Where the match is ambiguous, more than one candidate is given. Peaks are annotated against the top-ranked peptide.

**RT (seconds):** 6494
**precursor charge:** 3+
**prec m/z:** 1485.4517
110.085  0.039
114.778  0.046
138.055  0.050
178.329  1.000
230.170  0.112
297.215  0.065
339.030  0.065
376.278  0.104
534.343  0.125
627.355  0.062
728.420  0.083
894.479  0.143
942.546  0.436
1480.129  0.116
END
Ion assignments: 230.170 [intact tag], 376.278 [y1], 534.343 [y3], 627.355 [b5], 728.420 [b6], 894.479 [y12²⁺], 942.546 [b8]
What it could be: {"[+229.1629]-TGPAATTLPDGAAAESLVESSEVAVIGFFK[+229.1629]DVESDSAK[+229.1629]": "uncertain, 60%"}

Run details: The biological source of the sample is Homo sapiens. Experimental condition: material: cultured cells. Peptides were generated by digestion with trypsin. Acquisition details: instrument Orbitrap Fusion Lumos, fragmentation HCD.